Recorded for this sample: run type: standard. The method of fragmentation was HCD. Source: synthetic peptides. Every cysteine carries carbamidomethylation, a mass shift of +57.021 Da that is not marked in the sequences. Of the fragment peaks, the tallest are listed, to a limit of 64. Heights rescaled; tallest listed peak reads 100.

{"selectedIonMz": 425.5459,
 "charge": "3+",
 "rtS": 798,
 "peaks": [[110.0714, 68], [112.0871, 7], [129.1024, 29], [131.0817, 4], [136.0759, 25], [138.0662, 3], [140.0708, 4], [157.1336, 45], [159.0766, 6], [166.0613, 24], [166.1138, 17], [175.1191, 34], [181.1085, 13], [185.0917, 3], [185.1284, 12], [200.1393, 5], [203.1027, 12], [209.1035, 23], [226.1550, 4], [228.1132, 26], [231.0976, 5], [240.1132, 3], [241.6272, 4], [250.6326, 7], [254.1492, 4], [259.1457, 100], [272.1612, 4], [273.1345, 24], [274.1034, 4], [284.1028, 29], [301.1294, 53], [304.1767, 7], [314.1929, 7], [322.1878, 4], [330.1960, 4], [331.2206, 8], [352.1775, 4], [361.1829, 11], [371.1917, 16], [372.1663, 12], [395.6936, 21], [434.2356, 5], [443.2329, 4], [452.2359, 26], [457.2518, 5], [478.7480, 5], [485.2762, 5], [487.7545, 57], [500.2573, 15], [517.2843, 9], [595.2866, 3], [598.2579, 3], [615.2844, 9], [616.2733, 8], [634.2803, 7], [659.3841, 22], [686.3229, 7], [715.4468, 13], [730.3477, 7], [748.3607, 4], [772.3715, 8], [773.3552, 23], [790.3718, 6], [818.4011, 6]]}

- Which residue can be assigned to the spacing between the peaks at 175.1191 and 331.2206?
  Observed 156.1015, residue mass 156.1011, matched to arginine (R).

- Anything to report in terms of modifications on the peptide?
  No.

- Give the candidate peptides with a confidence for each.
  YHAISADGERR, 0.99

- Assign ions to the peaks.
  y1 (175.1191), y2 (331.2206), y2^2 (166.1138), y4 (517.2843), y4^2 (259.1457), y6^2 (352.1775), y7^2 (395.6936), y8^2 (452.2359), y9^2 (487.7545), y10^3 (371.1917), b2 (301.1294), b3 (372.1663), y2-NH3 (314.1929), y3-NH3 (443.2329), y4-NH3 (500.2573), y4-NH3^2 (250.6326), y5-NH3 (615.2844), y6-NH3 (686.3229), y7-H2O (772.3715), y7-NH3 (773.3552), y9-H2O^2 (478.7480), a2 (273.1345), internal SA-CO (131.0817), internal AI-CO (157.1336), internal SA (159.0766), internal HA-CO (181.1085), internal AI (185.1284), internal HA (209.1035), internal AIS-H2O (254.1492), internal AIS (272.1612), internal SAD (274.1034), internal HAI (322.1878), Imm-H (110.0714), Imm-R-NH3 (112.0871), Imm-Y (136.0759)